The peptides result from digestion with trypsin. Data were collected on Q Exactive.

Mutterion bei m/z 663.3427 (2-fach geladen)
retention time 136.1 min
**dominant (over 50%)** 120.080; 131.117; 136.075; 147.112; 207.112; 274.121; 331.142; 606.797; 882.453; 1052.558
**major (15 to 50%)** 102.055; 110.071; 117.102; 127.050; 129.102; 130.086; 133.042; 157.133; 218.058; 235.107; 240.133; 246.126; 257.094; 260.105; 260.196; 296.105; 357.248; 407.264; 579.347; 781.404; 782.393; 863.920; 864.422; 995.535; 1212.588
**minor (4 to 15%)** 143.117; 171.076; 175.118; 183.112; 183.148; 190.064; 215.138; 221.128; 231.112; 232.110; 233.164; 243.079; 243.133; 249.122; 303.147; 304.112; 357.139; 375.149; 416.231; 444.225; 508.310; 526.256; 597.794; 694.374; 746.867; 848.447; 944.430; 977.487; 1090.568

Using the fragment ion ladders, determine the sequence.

The precursor, m/z 663.3427 with charge state 2+, has neutral mass 1324.671 Da.

y ladder from the C-terminus, baseline water + proton = 19.018:
y1 147.112: +128.094 = K
y2 260.196: +113.084 = L/I
y3 407.264: +147.068 = F
y4 508.310: +101.046 = T
y5 579.347: +71.037 = A
y6 694.374: +115.027 = D
y7 781.404: +87.030 = S
y8 882.453: +101.049 = T
y9 995.535: +113.082 = L/I
y10 1052.558: +57.023 = G
y11 1212.588: +160.030 = C(+57.02)
Taking the last y ion from MH+ leaves 113.09 = L/I

Series: b; read from: N-terminus; start: a proton (1.007):
b2 274.121: +273.114 = perhaps C(+57.02) + L/I, or S + W (order unknown)
b3 331.142: +57.021 = G
b4 444.225: +113.083 = L/I

The sequence assigned to this spectrum is IC[+57.0215]GLTSDATFLK, and its computed mass is 1324.670 Da. The masses do not tell L from I, so that choice is not read from the ladders.

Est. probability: 99%
Fragment assignments: y10 (1052.56) | y8 (882.45) | b2 (274.12) | b3 (331.14) | imm(F) (120.08) | y11^2 (606.80) | y1 (147.11) | imm(C(cam)) (133.04) | y1-H2O (129.10) | internal-C[+57.0215]G (218.06) | a2 (246.13) | y7 (781.40) | y11 (1212.59) | y1-NH3 (130.09) | y2 (260.20) | y5 (579.35) | y9 (995.54) | y3 (407.26) | a4 (416.23) | internal-LT (215.14) | y4 (508.31) | internal-TF-CO (221.13) | internal-TF (249.12) | internal-TSDA (375.15) | internal-C[+57.0215]G-CO (190.06) | y6 (694.37) | b4 (444.23) | internal-TF-H2O (231.11) | internal-TSD (304.11) | a3 (303.15) | y11-H2O^2 (597.79)